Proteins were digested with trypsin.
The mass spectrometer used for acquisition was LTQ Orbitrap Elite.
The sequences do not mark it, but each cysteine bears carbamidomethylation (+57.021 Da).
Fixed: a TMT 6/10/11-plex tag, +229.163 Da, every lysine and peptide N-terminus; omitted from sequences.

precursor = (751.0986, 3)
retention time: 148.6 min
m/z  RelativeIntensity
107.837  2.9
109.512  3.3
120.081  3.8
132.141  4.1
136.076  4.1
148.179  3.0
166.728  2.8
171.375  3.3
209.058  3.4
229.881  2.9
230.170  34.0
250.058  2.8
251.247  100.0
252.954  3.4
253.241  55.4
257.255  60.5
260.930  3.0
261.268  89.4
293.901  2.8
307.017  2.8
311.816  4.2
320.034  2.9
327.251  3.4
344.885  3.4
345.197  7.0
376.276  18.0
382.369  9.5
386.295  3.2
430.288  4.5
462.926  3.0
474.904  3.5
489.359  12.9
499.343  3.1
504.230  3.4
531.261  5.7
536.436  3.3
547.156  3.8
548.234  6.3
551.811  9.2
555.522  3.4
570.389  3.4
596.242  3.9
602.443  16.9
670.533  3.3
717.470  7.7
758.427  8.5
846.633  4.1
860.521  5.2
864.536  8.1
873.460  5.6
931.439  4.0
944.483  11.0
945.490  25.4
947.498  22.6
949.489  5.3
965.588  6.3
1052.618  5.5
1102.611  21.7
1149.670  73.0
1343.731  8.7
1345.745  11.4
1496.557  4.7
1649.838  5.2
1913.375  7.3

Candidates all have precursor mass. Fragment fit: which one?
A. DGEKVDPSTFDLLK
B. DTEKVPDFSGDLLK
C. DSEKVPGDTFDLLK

Answer: A

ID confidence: 0.99
Ion assignments: 120.081 = F immonium; 230.170 = intact tag; 345.197 = b1; 376.276 = y1; 489.359 = y2; 531.261 = b3; 548.234 = int PSTFD; 551.811 = b6 2+; 602.443 = y3; 717.470 = y4; 864.536 = y5; 873.460 = b12-NH3 2+; 965.588 = y6; 1052.618 = y7; 1102.611 = b6; 1149.670 = y8; 1345.745 = y10-H2O; 1649.838 = b11